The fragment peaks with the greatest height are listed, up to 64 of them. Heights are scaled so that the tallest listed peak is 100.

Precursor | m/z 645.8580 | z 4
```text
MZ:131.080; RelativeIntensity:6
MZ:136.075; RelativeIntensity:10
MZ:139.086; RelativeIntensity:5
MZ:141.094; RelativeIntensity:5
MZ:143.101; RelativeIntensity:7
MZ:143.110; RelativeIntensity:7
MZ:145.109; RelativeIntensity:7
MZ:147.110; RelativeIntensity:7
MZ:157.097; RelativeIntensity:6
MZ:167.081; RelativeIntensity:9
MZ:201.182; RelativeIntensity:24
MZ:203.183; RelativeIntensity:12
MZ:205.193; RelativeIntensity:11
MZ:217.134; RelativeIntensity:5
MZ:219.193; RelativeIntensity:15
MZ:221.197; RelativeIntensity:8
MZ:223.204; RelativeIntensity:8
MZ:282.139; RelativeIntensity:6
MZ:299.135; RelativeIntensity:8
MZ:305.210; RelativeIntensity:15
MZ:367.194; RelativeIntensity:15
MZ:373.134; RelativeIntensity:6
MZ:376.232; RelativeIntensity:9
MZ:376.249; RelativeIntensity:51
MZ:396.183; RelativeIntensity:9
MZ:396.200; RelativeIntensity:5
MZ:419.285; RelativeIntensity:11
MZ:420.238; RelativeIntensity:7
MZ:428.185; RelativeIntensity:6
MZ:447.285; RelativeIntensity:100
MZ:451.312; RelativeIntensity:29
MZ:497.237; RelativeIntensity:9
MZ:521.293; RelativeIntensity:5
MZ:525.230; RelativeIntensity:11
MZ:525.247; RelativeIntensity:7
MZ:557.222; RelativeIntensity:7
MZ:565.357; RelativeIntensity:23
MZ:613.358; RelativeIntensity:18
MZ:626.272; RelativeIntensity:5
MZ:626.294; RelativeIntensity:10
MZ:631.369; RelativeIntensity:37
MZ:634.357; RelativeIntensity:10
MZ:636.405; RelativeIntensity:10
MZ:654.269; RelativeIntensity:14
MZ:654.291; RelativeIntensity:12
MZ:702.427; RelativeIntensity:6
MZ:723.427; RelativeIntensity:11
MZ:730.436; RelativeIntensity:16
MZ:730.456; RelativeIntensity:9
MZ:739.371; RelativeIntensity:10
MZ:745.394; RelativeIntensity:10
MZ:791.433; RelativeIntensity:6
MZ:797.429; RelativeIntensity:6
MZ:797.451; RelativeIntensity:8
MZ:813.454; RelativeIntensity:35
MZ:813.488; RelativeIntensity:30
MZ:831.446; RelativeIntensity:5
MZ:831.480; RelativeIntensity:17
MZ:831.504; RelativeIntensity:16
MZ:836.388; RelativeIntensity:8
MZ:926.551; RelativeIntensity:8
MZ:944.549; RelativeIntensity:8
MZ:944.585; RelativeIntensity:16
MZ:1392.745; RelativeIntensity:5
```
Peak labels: 299.135 (int PSN), 305.210 (intact tag), 373.134 (int NEE), 376.249 (b1+), 396.183 (int PPSN), 419.285 (a2+), 447.285 (b2+), 451.312 (y1+), 525.230 (int PPSNE), 557.222 (int PSNEE), 565.357 (y2+), 613.358 (b4-H2O+), 631.369 (b4+), 636.405 (y3+), 654.269 (int PPSNEE), 723.427 (y4+), 730.436 (b5+), 745.394 (y11++), 813.488 (b6-H2O+), 831.480 (b6+), 926.551 (b7-H2O+), 944.585 (b7+), 1392.745 (y10+)
Likeliest peptide: (+304.21)-AAPSVTLFPPSNEELSANK(+304.21) (high)
Chemical formula: C101[13C]14H186N28[15N]2O36
Mass error: -1.1 ppm
Matched intensity: 55%

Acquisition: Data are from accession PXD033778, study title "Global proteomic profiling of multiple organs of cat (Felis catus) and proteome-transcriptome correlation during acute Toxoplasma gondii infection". The biological material was derived from Felis catus. Tissue lysed in urea/thiourea, trypsin digestion, 8-plex iTRAQ labelling, SCX into 20 fractions, nanoLC on C18, TripleTOF 5600 data-dependent acquisition. Sample details: time: 7 days post-infection. Enzyme used for proteolysis: trypsin. Data acquired on TripleTOF 5600.